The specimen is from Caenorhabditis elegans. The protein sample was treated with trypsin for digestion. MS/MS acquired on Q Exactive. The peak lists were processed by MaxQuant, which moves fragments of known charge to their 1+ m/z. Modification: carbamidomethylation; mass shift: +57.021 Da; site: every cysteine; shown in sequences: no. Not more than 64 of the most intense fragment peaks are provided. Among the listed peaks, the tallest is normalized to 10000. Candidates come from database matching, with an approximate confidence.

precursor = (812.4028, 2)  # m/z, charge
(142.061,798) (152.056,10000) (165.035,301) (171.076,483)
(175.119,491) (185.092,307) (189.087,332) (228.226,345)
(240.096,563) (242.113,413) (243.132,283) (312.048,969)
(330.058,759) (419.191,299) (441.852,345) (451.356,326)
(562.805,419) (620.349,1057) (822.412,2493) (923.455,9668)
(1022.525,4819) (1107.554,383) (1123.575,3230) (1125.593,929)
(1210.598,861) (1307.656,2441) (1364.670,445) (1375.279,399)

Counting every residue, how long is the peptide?
It has 16 residues.

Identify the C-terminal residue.
R = arginine.

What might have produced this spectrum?
STAGPSTVTSDQAFVR (99%)

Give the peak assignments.
* 175.119 = y1
* 620.349 = y5
* 822.412 = y7
* 923.455 = y8
* 1022.525 = y9
* 1123.575 = y10
* 1210.598 = y11
* 1307.656 = y12
* 1364.670 = y13
* 189.087 = b2
* 171.076 = b2-H2O
* 242.113 = b3-H2O
* 185.092 = PS internal

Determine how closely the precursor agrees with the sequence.
The error is +0.6 ppm, given a calculated m/z of 812.4023.

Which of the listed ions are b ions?
b2.

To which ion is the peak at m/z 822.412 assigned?
Ion: y7. m/z: 822.412. Corresponds to the last 7 residues (SDQAFVR), charge 1+.